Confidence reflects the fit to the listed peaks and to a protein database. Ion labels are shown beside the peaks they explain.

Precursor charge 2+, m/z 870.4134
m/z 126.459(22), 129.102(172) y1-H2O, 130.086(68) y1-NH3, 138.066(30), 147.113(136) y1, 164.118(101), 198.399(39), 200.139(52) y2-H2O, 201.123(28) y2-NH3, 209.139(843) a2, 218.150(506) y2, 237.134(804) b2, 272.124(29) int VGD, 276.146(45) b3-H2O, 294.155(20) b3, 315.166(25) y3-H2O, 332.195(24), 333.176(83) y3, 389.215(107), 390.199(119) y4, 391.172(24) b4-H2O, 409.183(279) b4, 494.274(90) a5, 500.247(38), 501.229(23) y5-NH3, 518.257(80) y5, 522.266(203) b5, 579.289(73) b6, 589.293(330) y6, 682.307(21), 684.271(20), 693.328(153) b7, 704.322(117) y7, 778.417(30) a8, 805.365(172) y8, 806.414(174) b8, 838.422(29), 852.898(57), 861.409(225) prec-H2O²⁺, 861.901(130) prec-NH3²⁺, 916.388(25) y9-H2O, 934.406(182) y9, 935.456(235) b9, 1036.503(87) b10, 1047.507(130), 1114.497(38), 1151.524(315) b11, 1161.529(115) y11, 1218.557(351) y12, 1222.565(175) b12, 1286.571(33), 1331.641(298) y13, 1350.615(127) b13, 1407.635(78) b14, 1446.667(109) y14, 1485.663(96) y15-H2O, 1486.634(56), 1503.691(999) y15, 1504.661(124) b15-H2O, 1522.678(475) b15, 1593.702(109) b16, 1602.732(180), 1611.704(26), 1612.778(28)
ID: HVGDLGNLETDAQGN(+0.98)AK, probability 99%
Monoisotopic mass: 1738.8122 Da; Explained intensity: 90%; Bond coverage: 15 of 16; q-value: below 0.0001; Order not fixed by the main ion series: H1-V2

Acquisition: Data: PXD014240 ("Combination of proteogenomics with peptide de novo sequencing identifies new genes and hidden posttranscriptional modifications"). Sample from Sordaria macrospora. Sample details: strain: R19027 (wild type); genotype: wild type; genome: PRJNA391581; material: mycelium; time: 7 days; medium: BMM liquid medium; method: trypsin digestion, pH 8. The digest was prepared with trypsin.